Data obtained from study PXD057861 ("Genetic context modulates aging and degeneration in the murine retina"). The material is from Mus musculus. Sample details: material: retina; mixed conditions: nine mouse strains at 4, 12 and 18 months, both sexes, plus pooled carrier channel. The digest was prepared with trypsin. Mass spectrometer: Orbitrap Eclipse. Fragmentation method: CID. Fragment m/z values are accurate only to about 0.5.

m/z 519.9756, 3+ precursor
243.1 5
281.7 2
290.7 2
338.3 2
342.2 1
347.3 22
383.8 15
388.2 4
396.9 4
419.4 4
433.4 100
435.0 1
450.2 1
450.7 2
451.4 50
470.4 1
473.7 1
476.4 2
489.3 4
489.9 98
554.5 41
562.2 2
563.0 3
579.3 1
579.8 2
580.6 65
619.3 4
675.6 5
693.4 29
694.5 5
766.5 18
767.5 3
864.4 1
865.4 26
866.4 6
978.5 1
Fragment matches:
m/z 451.4: y1 +K[+304.2071]
m/z 580.6: y2 +E
m/z 290.7: y2^2
m/z 693.4: y3 +L
m/z 347.3: y3^2
m/z 396.9: y4^2 +V
m/z 619.3: b3 +[+304.2071]-GEQ
m/z 766.5: b4 +F
m/z 383.8: b4^2
m/z 865.4: b5 +V
m/z 433.4: b5^2
m/z 978.5: b6 +L
m/z 489.9: b6^2
m/z 554.5: b7^2 +E
m/z 675.6: y3-H2O
m/z 694.5: y3+i
m/z 767.5: b4+i
m/z 866.4: b5+i
Peptide matches: {"[+304.2071]-GEQFVLEK[+304.2071]": 0.99}
Modifications: a TMTpro tag on the N-terminus and a TMTpro tag on K8 | Elemental formula: C59[13C]14H118N12[15N]4O20 | Calculated mass: 1556.9059 Da | Error: -0.6 ppm | Matched intensity: 92% | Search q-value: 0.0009 | Protein match: Beta-crystallin B3 (Crybb3, Q9JJU9) | Measured neutral mass: 1556.905 Da